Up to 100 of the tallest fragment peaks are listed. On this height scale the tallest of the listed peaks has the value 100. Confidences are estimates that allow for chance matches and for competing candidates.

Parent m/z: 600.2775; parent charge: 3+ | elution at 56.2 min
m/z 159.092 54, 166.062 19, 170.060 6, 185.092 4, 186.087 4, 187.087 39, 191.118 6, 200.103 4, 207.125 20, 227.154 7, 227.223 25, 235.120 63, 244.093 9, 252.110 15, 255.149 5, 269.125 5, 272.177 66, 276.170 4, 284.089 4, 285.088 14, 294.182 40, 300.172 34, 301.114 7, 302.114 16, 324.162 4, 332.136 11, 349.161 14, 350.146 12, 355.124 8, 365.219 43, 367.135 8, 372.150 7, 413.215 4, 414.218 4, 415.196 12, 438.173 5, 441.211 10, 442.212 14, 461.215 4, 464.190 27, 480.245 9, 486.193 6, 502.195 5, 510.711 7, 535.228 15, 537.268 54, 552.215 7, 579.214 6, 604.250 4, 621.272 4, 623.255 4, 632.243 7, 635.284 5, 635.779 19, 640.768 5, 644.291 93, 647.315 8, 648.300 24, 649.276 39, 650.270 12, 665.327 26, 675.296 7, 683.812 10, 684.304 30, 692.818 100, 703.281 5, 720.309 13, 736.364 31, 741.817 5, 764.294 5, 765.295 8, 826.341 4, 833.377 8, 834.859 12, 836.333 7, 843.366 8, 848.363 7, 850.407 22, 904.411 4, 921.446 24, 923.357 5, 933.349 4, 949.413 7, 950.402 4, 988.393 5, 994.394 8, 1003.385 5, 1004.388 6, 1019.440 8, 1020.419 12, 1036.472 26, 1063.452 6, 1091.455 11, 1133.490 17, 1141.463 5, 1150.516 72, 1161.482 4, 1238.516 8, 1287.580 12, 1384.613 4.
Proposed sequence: LWDPHNDANAQGDAFK - 99%
Mods: none
Share of listed intensity explained: 72%
From protein: U1 small nuclear ribonucleoprotein 70 kDa (snrnp70, Q6DRE8)
Position in protein: 88-103
Organism: Danio rerio
Measured neutral mass: 1797.811 Da
Peaks accounted for: [(294.182, "y2"), (365.219, "y3"), (480.245, "y4"), (537.268, "y5"), (665.327, "y6"), (736.364, "y7"), (850.407, "y8"), (921.446, "y9"), (1036.472, "y10"), (1150.516, "y11"), (1287.580, "y12"), (644.291, "y12^2+"), (692.818, "y13^2+"), (843.366, "y15^2+"), (300.172, "b2"), (415.196, "b3"), (949.413, "b8"), (276.170, "y2-H2O"), (647.315, "y6-H2O"), (648.300, "y6-NH3"), (324.162, "y6-H2O^2+"), (833.377, "y8-NH3"), (904.411, "y9-NH3"), (1019.440, "y10-NH3"), (1133.490, "y11-NH3"), (635.284, "y12-H2O^2+"), (635.779, "y12-NH3^2+"), (683.812, "y13-H2O^2+"), (684.304, "y13-NH3^2+"), (741.817, "y14-NH3^2+"), (834.859, "y15-NH3^2+"), (272.177, "a2"), (186.087, "AN internal"), (200.103, "AQ internal"), (207.125, "PH-CO internal"), (235.120, "PH internal"), (244.093, "GDA internal"), (252.110, "HN internal"), (301.114, "NDA internal"), (302.114, "WD internal"), (349.161, "PHN internal"), (350.146, "DPH internal"), (367.135, "HND internal"), (372.150, "DANA internal"), (438.173, "HNDA internal"), (464.190, "DPHN internal"), (535.228, "PHNDA internal"), (159.092, "imm W")]

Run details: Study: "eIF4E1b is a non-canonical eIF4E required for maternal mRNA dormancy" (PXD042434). The sample was taken from Danio rerio. Proteins were subjected to digestion with trypsin. Fragmentation = HCD.